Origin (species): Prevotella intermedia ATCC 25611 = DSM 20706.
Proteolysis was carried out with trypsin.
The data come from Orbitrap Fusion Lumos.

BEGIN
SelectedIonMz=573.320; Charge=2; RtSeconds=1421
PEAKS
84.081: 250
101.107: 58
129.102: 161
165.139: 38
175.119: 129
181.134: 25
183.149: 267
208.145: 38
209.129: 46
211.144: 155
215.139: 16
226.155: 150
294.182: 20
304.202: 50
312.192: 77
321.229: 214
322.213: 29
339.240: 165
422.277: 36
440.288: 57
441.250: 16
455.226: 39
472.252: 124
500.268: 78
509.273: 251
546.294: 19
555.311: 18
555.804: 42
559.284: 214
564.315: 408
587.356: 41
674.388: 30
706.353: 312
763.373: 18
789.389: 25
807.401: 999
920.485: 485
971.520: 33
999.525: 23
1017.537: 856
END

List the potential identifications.
KPISFTPAER [confident]

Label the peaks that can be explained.
y(1) = 175.12, y(4) = 472.25, y(7) = 807.40, y(8) = 920.49, y(9) = 1017.54, y(9)²⁺ = 509.27, b(2) = 226.16, b(3) = 339.24, b(6) = 674.39, b(9) = 971.52, y(4)-NH3 = 455.23, y(7)-H2O = 789.39, y(9)-H2O = 999.53, y(9)-H2O²⁺ = 500.27, b(2)-H2O = 208.15, b(2)-NH3 = 209.13, b(3)-H2O = 321.23, b(3)-NH3 = 322.21, a(1) = 101.11, precursor-H2O²⁺ = 564.32, int PI-CO = 183.15, int PI = 211.14, int PISFT = 546.29, immonium K-NH3 = 84.08

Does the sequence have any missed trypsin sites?
Zero.

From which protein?
histidine kinase (CUB97_00865, A0A2M8M6W4), residues 49 to 58 (not unique: other genes encoding it, 1).

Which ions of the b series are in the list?
b2, b3, b6 and b9.

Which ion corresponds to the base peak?
m/z 807.401 is assigned as y(7), that is, the last 7 residues (SFTPAER), charge 1+.